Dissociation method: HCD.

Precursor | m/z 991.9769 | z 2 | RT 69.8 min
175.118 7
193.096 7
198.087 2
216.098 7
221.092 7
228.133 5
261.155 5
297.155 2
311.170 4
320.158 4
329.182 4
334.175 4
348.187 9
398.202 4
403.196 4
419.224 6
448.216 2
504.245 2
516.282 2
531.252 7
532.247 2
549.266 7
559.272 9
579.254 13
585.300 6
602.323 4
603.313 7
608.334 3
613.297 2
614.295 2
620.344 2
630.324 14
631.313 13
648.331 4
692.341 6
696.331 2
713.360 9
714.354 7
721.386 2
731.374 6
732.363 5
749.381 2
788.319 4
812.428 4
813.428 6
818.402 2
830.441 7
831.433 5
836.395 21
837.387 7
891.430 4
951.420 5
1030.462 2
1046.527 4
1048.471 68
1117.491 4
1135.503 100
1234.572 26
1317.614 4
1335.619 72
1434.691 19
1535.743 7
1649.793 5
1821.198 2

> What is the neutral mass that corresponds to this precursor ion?
1981.939 Da, from (m/z − 1.00728) × 2.

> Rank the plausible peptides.
GYLNTVTVSPDGSLC[Carbamidomethyl]ASGGK
P(correct): 99%

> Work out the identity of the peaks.
- 193.096: a2
- 198.087: int(NT-H2O)
- 216.098: int(NT)
- 221.092: b2
- 228.133: int(LN)
- 261.155: y3
- 311.170: int(LNT-H2O)
- 329.182: int(LNT)
- 334.175: b3
- 348.187: y4
- 419.224: y5
- 448.216: b4
- 531.252: b5-H2O
- 549.266: b5
- 579.254: y6
- 620.344: a6
- 630.324: b6-H2O
- 631.313: b6-NH3
- 648.331: b6
- 692.341: y7
- 721.386: a7
- 731.374: b7-H2O
- 732.363: b7-NH3
- 749.381: b7
- 830.441: b8-H2O
- 831.433: b8-NH3
- 836.395: y9
- 951.420: y10
- 1030.462: y11-H2O
- 1048.471: y11
- 1117.491: y12-H2O
- 1135.503: y12
- 1234.572: y13
- 1317.614: y14-H2O
- 1335.619: y14
- 1434.691: y15
- 1535.743: y16
- 1649.793: y17

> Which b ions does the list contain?
b2, b3, b4, b5, b6 and b7.

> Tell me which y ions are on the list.
y3, y4, y5, y6, y7, y9, y10, y11, y12, y13, y14, y15, y16 and y17.